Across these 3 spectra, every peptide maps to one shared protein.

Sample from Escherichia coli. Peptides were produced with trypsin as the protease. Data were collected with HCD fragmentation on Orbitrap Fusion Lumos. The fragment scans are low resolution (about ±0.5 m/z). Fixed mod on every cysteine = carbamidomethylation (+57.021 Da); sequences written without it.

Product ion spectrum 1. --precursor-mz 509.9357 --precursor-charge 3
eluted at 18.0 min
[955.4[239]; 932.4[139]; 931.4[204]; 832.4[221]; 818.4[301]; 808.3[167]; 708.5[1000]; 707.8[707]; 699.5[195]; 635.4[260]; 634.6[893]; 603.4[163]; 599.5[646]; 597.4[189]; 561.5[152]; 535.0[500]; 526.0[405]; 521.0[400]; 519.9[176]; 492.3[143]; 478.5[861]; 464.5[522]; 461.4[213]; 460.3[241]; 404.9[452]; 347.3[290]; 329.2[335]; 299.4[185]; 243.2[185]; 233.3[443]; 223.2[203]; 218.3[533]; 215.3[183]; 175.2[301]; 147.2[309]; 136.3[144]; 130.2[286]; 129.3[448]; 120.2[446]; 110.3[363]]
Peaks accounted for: 110.3 = H immonium, 120.2 = F immonium, 147.2 = y1, 218.3 = y2, 233.3 = a2, 243.2 = b2-H2O, 299.4 = y5++, 347.3 = y3 or a3, 460.3 = y4, 519.9 = y9++, 526.0 = b9-H2O++, 535.0 = b9++, 597.4 = y5, 634.6 = y11++, 707.8 = y12++, 832.4 = b7
Candidates, best first:
1. IFNDRGEVHIEAK (confidence 0.99)

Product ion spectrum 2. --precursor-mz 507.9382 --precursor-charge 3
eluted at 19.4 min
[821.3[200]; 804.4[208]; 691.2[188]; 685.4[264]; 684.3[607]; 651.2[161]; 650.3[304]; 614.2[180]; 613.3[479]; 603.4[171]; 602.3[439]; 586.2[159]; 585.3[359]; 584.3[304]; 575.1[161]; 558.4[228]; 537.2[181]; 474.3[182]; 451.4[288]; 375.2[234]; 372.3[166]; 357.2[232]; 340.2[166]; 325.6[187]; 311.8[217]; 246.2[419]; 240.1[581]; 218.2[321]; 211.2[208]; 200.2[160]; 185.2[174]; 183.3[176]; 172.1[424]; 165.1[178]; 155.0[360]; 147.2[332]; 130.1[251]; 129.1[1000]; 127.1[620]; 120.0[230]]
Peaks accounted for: 155.0 = b2-NH3, 172.1 = b2, 246.2 = y2, 357.2 = y3-H2O, 375.2 = y3, 474.3 = y4, 584.3 = y10++ or y5-H2O, 585.3 = y5-NH3, 586.2 = y5-NH3 M+1, 602.3 = y5, 603.4 = y5 M+1, 691.2 = b7-NH3, 804.4 = b8-NH3, 821.3 = b8
Candidates, best first:
1. GNPSHTNLVQVEKV (confidence 0.99)

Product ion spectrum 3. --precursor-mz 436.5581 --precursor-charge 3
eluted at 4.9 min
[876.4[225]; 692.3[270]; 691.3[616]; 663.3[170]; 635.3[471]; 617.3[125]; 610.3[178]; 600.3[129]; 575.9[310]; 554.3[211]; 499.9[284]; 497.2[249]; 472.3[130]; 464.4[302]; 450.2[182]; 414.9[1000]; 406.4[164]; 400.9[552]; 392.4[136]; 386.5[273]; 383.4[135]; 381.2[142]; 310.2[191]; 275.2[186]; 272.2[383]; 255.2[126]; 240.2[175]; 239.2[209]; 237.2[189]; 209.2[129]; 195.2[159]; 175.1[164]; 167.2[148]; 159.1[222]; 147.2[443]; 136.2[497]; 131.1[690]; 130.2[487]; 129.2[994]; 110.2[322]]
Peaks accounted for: 110.2 = H immonium, 129.2 = a1, 136.2 = Y immonium, 147.2 = y1, 255.2 = b2-NH3, 272.2 = b2, 310.2 = y2, 381.2 = y3, 406.4 = y7++, 414.9 = b7++, 464.4 = b8++, 497.2 = b4, 499.9 = b9++, 554.3 = b5, 600.3 = y5-NH3, 617.3 = y5, 691.3 = b6, 692.3 = b6 M+1
Candidates, best first:
1. RDPQGHHVAYK (confidence 0.99)

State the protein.
Dimethyl sulfoxide reductase DmsA (dmsA, P18775).

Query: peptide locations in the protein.
RDPQGHHVAYK (622-632), IFNDRGEVHIEAK (744-756), GNPSHTNLVQVEKV (801-814).

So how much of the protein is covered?
The peptides include 38 of the 814 residues of the protein (5%).